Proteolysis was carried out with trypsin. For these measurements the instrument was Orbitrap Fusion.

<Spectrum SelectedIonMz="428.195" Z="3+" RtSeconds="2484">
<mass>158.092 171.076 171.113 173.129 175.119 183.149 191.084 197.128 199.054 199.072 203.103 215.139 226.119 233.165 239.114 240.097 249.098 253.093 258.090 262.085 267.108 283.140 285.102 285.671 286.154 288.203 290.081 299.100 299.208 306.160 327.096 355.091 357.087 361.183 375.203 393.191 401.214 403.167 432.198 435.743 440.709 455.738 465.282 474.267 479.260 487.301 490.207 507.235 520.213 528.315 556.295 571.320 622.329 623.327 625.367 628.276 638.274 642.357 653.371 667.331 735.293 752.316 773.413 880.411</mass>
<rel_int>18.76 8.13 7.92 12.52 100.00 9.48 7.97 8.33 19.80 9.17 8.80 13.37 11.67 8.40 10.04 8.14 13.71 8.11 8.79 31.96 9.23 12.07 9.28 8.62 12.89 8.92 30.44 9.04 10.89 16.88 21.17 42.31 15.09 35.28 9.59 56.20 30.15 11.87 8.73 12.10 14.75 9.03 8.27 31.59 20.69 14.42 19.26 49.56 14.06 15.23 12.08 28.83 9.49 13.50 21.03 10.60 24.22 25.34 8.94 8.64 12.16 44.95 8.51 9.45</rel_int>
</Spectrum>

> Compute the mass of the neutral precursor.
The m/z less the proton mass (1.00728), all multiplied by 3, is 1281.563 Da.

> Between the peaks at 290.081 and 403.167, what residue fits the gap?
The residue mass of leucine or isoleucine (L/I) is 113.084, which matches the gap of 113.086.

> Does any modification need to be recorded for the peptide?
Modified: yes (carbamidomethylation on C1).

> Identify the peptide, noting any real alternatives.
C(cam)EIKNMNSMR (0.99)

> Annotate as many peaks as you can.
175.119 → y_1
306.160 → y_2
393.191 → y_3
507.235 → y_4
638.274 → y_5
752.316 → y_6
880.411 → y_7
440.709 → y_7++
290.081 → b_2
403.167 → b_3
158.092 → y_1-NH3
490.207 → y_4-NH3
735.293 → y_6-NH3
432.198 → y_7-NH3++
628.276 → b_5-NH3
262.085 → a_2

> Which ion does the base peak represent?
It is y_1 at m/z 175.119: the last residue (R), charge 1+.

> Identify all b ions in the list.
b2 and b3.

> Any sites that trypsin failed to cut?
Missed sites: 1, after K4.

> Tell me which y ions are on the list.
y1, y2, y3, y4, y5, y6 and y7.